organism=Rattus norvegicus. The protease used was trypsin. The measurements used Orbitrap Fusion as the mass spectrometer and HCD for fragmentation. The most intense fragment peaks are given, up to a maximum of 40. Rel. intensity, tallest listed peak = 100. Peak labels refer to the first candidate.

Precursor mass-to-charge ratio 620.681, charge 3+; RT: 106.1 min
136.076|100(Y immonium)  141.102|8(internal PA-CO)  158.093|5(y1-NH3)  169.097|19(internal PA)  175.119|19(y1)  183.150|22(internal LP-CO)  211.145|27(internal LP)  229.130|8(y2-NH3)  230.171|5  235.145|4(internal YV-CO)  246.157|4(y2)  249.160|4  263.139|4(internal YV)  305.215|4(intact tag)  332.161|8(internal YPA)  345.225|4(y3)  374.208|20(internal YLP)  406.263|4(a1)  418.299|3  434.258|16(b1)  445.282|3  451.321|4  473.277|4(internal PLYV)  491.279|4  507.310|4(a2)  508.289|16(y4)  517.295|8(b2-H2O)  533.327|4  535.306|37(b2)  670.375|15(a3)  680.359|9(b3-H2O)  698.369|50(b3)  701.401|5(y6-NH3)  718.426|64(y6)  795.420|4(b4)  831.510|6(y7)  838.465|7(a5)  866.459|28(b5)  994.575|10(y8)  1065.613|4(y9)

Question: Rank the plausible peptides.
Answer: (+304.21)-ETYPAYLPLYVAR (99%)